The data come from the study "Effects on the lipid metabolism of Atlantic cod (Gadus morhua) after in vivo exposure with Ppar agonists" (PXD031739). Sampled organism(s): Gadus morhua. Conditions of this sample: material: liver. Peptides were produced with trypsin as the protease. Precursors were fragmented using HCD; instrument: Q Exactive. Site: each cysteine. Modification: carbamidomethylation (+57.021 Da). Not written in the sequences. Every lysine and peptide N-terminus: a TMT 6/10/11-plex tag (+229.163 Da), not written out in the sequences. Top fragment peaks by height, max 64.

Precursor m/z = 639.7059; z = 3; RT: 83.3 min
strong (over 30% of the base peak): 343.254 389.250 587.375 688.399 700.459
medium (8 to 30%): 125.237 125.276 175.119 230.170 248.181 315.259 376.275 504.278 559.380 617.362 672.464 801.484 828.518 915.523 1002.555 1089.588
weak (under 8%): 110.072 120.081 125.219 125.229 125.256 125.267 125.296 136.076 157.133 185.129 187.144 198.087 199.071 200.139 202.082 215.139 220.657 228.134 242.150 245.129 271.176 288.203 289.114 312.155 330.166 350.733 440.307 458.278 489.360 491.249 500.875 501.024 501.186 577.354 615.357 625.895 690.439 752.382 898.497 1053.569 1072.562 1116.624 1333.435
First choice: LPFLQSSNLALDTLR
How sure: 99%
Could also be: none close
Modifications: only the fixed ones
Chemical formula: C84[13C]4H146N21[15N]O25
Calculated mass: 1916.0934 Da
Precursor mass error: +1.3 ppm
Matched intensity: 80%
Backbone bonds with an ion: 14 of 14
Protein match: Proteasome maturation protein (pomp, A0A8C5A179)
Organism: Gadus morhua
Measured neutral mass: 1916.096 Da
Residues whose order the peaks leave open: none
Annotated peaks:
- 120.081: immonium F
- 157.133: LA-CO internal
- 175.119: y1
- 185.129: LA internal
- 187.144: TL-CO internal
- 200.139: NL-CO internal
- 202.082: SN internal
- 215.139: TL internal
- 228.134: NL internal
- 230.170: whole tag
- 242.150: LQ internal
- 245.129: PF internal
- 271.176: y2-NH3
- 288.203: y2
- 289.114: SSN internal
- 312.155: LDT-H2O internal
- 315.259: a1
- 330.166: LDT internal
- 343.254: b1
- 389.250: y3
- 440.307: b2
- 504.278: y4
- 559.380: a3
- 587.375: b3
- 617.362: y5
- 672.464: a4
- 688.399: y6
- 700.459: b4
- 801.484: y7
- 828.518: b5
- 898.497: y8-NH3
- 915.523: y8
- 1002.555: y9
- 1072.562: y10-NH3
- 1089.588: y10
- 1116.624: b8